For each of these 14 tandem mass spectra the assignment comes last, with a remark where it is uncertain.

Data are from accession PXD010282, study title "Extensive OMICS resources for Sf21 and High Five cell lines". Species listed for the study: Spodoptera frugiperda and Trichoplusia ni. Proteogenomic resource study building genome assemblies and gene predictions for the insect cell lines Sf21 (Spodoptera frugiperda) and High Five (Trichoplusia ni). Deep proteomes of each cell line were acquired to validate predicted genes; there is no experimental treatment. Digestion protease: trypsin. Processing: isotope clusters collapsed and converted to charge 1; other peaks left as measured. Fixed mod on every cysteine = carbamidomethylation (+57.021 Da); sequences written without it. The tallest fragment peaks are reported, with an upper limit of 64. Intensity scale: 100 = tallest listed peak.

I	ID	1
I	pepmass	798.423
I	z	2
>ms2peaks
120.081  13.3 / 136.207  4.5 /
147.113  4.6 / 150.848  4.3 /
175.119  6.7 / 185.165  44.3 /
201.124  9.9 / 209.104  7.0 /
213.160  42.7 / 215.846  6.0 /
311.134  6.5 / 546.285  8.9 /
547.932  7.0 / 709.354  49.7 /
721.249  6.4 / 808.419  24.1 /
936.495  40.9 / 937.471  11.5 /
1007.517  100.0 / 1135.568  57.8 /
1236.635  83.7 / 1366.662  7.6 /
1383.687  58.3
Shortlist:
#1 VLFTQAQVYELER 0.99
Bond coverage: 9 of 12 | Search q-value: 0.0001 | Neutral mass: 1594.831 Da
Peaks accounted for: 120.081: immonium F; 175.119: y1+; 185.165: a2+; 213.160: b2+; 546.285: y4+; 709.354: y5+; 808.419: y6+; 936.495: y7+; 1007.517: y8+; 1135.568: y9+; 1236.635: y10+; 1366.662: y11-NH3+; 1383.687: y11+

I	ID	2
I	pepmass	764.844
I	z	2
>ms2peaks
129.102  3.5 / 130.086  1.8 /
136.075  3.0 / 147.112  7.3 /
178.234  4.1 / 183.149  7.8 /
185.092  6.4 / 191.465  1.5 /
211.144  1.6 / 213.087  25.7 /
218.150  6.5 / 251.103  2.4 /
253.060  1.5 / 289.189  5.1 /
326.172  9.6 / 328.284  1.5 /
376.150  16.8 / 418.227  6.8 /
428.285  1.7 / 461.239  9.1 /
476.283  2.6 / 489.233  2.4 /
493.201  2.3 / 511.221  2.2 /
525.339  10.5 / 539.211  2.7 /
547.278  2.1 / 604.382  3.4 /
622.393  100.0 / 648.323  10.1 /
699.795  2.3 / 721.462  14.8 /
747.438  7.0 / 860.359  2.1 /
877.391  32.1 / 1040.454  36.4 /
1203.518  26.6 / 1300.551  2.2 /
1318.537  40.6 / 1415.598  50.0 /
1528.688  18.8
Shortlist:
#1 LPDYYNDTEEAAK 0.99
Bond coverage: 11 of 12 | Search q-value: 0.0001 | Protein match: 28S ribosomal protein S30, mitochondrial (LOC113503435, A0A7E5WKH0) | Neutral mass: 1527.673 Da
Peaks accounted for: 129.102: y1-H2O+; 130.086: y1-NH3+; 136.075: immonium Y; 147.112: y1+; 183.149: a2+; 185.092: int PD-CO; 211.144: b2+; 213.087: int PD; 218.150: y2+; 289.189: y3+; 326.172: b3+; 376.150: int PDY; 418.227: y4+; 461.239: a4+; 489.233: b4+; 539.211: int PDYY; 547.278: y5+; 648.323: y6+; 699.795: y12-NH3++; 860.359: y8-NH3+; 877.391: y8+; 1040.454: y9+; 1203.518: y10+; 1300.551: y11-H2O+; 1318.537: y11+; 1415.598: y12+; 1528.688: precursor+

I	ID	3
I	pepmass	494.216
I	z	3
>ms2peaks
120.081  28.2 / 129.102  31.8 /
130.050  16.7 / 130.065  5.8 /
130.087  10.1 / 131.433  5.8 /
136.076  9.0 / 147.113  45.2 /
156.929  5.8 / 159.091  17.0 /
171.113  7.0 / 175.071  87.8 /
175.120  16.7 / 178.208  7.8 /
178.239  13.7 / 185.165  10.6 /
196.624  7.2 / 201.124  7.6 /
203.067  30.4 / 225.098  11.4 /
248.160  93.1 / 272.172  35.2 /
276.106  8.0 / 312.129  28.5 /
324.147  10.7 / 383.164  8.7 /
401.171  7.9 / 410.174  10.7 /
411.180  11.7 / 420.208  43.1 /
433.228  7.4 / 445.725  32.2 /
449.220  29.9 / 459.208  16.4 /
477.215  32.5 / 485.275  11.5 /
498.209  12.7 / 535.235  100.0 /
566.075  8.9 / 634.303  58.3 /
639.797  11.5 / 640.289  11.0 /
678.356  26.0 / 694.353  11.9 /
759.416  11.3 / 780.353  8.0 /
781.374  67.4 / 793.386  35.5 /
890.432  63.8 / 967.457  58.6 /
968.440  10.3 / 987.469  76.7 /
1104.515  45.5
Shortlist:
#1 DSSSHWFVDGDTK 0.99
Bond coverage: 9 of 12 | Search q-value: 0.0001 | Protein match: Arf-GAP with Rho-GAP domain, ANK repeat and PH domain-containing protein 2 (LOC113508587, A0A7E5X2S6) | Neutral mass: 1479.626 Da
Peaks accounted for: 120.081: immonium F; 129.102: y1-H2O+; 130.087: y1-NH3+; 147.113: y1+; 159.091: immonium W; 175.071: a2+; 203.067: b2+; 225.098: int SH; 248.160: y2+; 312.129: int SSH; 324.147: int HW; 411.180: int SHW; 420.208: y4+; 498.209: int SSHW; 535.235: y5+; 634.303: y6+; 639.797: y11++; 781.374: y7+; 967.457: y8+; 1104.515: y9+

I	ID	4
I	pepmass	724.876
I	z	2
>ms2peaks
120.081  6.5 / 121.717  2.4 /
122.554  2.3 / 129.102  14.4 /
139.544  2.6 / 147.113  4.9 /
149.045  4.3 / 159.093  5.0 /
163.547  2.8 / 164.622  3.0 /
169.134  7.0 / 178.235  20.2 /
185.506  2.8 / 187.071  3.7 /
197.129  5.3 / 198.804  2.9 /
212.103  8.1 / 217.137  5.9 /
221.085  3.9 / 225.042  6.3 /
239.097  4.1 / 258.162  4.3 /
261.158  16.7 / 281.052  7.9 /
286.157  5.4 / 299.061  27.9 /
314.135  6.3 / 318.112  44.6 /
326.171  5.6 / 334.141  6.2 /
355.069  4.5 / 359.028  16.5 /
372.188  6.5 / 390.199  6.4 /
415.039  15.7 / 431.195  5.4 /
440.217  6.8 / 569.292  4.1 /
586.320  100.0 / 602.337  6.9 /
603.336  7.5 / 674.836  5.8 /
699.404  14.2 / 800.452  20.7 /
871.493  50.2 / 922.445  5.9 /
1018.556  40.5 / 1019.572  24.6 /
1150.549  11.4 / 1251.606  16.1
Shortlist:
#1 ADMLFATLPVENK 0.99
Bond coverage: 10 of 12 | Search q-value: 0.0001 | Protein match: Uncharacterized protein LOC113508942 isoform X1 (LOC113508942, A0A7E5X5Q3) | Neutral mass: 1447.737 Da
Peaks accounted for: 120.081: immonium F; 129.102: y1-H2O+; 147.113: y1+; 169.134: int PV-CO; 187.071: b2+; 197.129: int PV; 261.158: y2+; 318.112: b3+; 326.171: int PVE; 372.188: y3-H2O+; 390.199: y3+; 431.195: b4+; 440.217: int PVEN; 569.292: y5-NH3+; 586.320: y5+; 699.404: y6+; 800.452: y7+; 871.493: y8+; 1018.556: y9+

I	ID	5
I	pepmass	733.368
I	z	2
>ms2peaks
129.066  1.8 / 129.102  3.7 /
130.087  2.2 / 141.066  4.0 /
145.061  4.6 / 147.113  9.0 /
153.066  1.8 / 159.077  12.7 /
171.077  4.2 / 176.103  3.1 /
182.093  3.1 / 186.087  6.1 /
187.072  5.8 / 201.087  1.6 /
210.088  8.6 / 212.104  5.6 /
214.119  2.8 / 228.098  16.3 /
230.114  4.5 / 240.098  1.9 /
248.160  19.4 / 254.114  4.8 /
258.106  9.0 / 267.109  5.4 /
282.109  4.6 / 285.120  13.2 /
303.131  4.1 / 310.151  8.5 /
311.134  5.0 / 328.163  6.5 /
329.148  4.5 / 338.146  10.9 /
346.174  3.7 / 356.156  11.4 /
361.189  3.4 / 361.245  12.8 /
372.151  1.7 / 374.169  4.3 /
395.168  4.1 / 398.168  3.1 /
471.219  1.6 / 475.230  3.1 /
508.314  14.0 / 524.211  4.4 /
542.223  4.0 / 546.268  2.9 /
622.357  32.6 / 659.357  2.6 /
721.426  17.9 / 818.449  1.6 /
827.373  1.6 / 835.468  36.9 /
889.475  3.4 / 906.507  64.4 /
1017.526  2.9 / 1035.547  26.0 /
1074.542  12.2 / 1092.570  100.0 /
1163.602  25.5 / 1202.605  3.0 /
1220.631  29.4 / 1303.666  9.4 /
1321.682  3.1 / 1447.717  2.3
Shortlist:
#1 GSTGAGEANVNFLTK 0.99
Bond coverage: 13 of 14 | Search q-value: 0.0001 | Protein match: Acylamino-acid-releasing enzyme (LOC113492196, A0A7E5VAP2) | Neutral mass: 1464.721 Da
Peaks accounted for: 129.066: int GA; 129.102: y1-H2O+; 130.087: y1-NH3+; 141.066: int TG-H2O; 145.061: b2+; 147.113: y1+; 159.077: int TG; 186.087: int AN; 187.072: int GE; 201.087: int EA; 212.104: int TGA-H2O; 214.119: int NV; 228.098: b3-H2O+; 230.114: int TGA; 248.160: y2+; 285.120: b4-H2O+; 303.131: b4+; 328.163: int NVN; 329.148: int AGEA; 346.174: a5+; 356.156: b5-H2O+; 361.189: int VNF; 361.245: y3+; 372.151: int GEAN; 374.169: b5+; 475.230: int NVNF; 508.314: y4+; 542.223: b7-H2O+; 622.357: y5+; 721.426: y6+; 818.449: y7-NH3+; 835.468: y7+; 889.475: y8-NH3+; 906.507: y8+; 1035.547: y9+; 1092.570: y10+; 1163.602: y11+; 1220.631: y12+; 1303.666: y13-H2O+; 1321.682: y13+

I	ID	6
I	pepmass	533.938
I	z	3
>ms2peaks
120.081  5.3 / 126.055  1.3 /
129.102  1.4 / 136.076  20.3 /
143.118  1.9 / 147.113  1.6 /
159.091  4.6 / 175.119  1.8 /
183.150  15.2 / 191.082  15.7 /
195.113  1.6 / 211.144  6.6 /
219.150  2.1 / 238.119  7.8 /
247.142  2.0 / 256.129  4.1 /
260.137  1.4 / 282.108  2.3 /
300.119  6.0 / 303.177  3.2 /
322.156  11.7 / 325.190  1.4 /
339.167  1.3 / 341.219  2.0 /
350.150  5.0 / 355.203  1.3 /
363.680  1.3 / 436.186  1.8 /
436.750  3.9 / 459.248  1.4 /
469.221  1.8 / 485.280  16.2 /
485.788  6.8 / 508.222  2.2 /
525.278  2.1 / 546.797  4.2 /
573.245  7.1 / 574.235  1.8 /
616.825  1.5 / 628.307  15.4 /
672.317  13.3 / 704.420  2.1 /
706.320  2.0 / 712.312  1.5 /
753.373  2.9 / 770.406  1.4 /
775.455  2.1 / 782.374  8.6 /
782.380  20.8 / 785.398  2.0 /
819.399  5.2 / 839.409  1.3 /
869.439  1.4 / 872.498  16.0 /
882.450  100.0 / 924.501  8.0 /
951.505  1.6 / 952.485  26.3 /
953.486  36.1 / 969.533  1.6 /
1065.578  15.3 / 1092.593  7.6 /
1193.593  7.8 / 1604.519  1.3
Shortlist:
#1 YWGTPIPIVHCEK 0.99
Bond coverage: 8 of 12 | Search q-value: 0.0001 | Protein match: leucine--tRNA ligase (LOC113496341, A0A7E5VSN7) | Neutral mass: 1598.792 Da
Peaks accounted for: 129.102: y1-H2O+; 136.076: immonium Y; 147.113: y1+; 159.091: immonium W; 238.119: int GTP-H2O; 256.129: int GTP; 322.156: a2+; 350.150: b2+; 436.186: y3+; 508.222: b4+; 546.797: y9++; 573.245: y4+; 616.825: y11-H2O++; 672.317: y5+; 785.398: y6+; 882.450: y7+; 1092.593: y9+

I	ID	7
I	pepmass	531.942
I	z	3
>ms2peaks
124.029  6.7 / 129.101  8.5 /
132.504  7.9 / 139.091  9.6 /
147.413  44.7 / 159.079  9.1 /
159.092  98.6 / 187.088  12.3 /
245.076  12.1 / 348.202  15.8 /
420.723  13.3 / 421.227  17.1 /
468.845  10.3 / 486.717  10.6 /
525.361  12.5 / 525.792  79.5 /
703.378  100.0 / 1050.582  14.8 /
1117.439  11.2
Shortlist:
#1 EDLWPLHPQLMSK 0.90
Bond coverage: 4 of 12 | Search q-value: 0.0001 | Neutral mass: 1592.804 Da
Peaks accounted for: 129.101: y1-H2O+; 159.092: immonium W; 245.076: b2+; 348.202: int PLH; 420.723: y7++; 525.792: y9++; 703.378: y6+; 1050.582: y9+

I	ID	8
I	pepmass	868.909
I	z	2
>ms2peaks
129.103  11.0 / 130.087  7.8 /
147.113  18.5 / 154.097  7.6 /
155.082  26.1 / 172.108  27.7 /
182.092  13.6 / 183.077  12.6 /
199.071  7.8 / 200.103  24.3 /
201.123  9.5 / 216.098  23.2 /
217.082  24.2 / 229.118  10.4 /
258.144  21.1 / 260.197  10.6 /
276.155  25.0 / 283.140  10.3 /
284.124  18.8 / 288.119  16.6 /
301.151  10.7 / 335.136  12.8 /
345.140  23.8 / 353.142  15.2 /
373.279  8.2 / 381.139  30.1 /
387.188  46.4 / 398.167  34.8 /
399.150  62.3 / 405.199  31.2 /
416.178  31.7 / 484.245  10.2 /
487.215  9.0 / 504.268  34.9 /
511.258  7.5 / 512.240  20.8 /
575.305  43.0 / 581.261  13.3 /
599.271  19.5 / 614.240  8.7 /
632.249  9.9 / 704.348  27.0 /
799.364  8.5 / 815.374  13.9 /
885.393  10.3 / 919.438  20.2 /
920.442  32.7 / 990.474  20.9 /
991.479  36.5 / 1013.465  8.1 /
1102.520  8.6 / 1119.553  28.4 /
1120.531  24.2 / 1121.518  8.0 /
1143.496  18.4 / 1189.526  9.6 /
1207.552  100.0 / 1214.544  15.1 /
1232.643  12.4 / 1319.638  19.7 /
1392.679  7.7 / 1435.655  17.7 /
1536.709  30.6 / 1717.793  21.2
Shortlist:
#1 TNECLCQNNMVILK 0.90
Bond coverage: 7 of 13 | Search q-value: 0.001 | Protein match: Exportin-1 (LOC113497767, A0A7E5VYT2) | Neutral mass: 1735.803 Da
Peaks accounted for: 129.103: y1-H2O+; 130.087: y1-NH3+; 147.113: y1+; 199.071: b2-NH3+; 216.098: b2+; 260.197: y2+; 345.140: b3+; 373.279: y3+; 1102.520: y9-NH3+; 1119.553: y9+; 1232.643: y10+; 1392.679: y11+

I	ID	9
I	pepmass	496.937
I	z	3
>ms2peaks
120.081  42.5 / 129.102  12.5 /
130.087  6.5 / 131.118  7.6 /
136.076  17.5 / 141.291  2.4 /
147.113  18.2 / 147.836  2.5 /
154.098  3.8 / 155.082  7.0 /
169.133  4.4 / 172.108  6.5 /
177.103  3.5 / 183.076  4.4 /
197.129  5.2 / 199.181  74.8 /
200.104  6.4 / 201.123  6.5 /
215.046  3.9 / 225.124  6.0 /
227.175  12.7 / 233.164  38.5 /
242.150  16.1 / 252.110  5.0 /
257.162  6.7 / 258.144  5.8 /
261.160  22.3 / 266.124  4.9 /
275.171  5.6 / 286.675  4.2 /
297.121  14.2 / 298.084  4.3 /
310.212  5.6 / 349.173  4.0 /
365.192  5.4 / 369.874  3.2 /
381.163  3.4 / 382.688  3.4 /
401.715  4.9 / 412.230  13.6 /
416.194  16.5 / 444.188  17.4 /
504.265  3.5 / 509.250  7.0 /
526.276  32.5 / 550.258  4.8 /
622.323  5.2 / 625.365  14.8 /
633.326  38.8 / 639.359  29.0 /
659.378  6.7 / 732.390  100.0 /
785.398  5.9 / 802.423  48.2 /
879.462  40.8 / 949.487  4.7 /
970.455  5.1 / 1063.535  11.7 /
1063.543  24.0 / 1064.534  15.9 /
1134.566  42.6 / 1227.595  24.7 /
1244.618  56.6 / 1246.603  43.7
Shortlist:
#1 IIQAGGFYINHQK 0.99
Bond coverage: 10 of 12 | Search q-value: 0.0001 | Neutral mass: 1487.789 Da
Peaks accounted for: 120.081: immonium F; 129.102: y1-H2O+; 130.087: y1-NH3+; 136.076: immonium Y; 147.113: y1+; 199.181: a2+; 227.175: b2+; 257.162: y2-H2O+; 258.144: y2-NH3+; 275.171: y2+; 365.192: int INH; 401.715: y6++; 412.230: y3+; 509.250: y4-NH3+; 526.276: y4+; 622.323: y5-NH3+; 639.359: y5+; 785.398: y6-NH3+; 802.423: y6+; 949.487: y7+; 1063.535: y9+; 1134.566: y10+

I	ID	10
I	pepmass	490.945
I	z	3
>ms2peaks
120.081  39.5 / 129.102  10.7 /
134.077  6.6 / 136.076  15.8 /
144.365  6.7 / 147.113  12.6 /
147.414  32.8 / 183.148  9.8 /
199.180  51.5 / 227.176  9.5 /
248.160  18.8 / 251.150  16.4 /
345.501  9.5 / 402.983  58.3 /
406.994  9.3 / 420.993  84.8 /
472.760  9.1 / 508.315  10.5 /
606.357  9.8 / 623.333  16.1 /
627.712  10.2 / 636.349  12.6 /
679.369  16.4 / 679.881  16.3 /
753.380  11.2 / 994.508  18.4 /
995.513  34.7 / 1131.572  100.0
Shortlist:
#1 LLLHEIDEFLTK 0.99
Bond coverage: 8 of 11 | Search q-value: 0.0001 | Neutral mass: 1469.813 Da
Peaks accounted for: 120.081: immonium F; 129.102: y1-H2O+; 147.113: y1+; 199.180: a2+; 227.176: b2+; 248.160: y2+; 251.150: int LH; 508.315: y4+; 606.357: b5+; 679.369: y11++; 994.508: y8+; 1131.572: y9+

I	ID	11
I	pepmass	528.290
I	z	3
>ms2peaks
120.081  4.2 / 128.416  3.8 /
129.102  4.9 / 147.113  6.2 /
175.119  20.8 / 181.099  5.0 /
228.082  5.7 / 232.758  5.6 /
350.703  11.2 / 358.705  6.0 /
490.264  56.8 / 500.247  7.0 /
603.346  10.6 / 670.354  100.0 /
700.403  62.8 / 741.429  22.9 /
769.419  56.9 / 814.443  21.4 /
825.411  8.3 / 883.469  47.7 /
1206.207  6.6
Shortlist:
#1 LRDDLGVNPLSLDR 0.99
Bond coverage: 7 of 13 | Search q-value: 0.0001 | Neutral mass: 1581.848 Da
Peaks accounted for: 175.119: y1+; 350.703: y6++; 490.264: y4+; 500.247: b4+; 603.346: y5+; 670.354: b6+; 700.403: y6+; 741.429: a7+; 769.419: b7+; 814.443: y7+; 883.469: b8+

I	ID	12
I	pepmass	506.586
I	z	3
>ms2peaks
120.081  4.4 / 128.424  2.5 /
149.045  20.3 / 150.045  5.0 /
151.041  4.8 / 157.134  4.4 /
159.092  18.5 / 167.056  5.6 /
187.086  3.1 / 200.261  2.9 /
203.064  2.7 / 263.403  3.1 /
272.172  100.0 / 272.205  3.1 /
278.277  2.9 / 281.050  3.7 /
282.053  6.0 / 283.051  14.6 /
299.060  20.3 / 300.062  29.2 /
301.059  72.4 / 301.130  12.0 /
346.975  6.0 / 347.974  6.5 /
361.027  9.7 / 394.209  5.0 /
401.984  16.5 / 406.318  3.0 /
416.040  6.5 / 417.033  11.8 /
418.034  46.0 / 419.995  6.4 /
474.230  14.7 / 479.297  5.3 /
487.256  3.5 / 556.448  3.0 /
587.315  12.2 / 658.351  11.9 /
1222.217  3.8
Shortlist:
#1 GGWIMSDLAISDPR 0.90
Bond coverage: 6 of 13 | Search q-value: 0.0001 | Protein match: Uncharacterized protein LOC113496237 (LOC113496237, A0A7E5VS76) | Neutral mass: 1516.736 Da
Peaks accounted for: 159.092: immonium W; 272.172: y2+; 301.130: b3+; 474.230: y4+; 487.256: y9++; 587.315: y5+; 658.351: y6+

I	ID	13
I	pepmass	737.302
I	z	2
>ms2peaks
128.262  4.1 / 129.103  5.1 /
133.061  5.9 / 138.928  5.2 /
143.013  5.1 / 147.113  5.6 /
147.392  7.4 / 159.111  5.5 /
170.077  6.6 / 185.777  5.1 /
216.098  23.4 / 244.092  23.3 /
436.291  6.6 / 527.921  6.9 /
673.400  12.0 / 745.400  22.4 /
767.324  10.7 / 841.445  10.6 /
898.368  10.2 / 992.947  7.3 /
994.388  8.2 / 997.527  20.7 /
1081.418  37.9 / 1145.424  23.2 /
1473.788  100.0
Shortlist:
#1 GGTLSCMMNEM(+15.99)AR 0.45
#2 GGTLSCMM(+15.99)NEMAR 0.40
The peaks do not settle the modification site.
Protein match: Protein enabled (LOC113505047, A0A7E5WRE6) | Neutral mass: 1472.589 Da
Peaks accounted for for the leading candidate: 216.098: b3+; 767.324: y6+; 898.368: y7+; 1081.418: b10+; 1145.424: y9+

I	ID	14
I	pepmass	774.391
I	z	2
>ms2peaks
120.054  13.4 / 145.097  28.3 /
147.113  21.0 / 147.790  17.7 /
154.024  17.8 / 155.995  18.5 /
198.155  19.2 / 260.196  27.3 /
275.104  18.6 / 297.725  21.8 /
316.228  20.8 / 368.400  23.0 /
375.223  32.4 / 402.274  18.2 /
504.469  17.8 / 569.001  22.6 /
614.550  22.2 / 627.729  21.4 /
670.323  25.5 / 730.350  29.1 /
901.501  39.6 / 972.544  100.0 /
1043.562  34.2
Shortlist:
#1 TAGQM(+15.99)AALENAVDIK 0.90
Bond coverage: 6 of 14 | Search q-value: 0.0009 | Neutral mass: 1546.767 Da
Peaks accounted for: 145.097: a2+; 147.113: y1+; 260.196: y2+; 375.223: y3+; 901.501: y8+; 972.544: y9+; 1043.562: y10+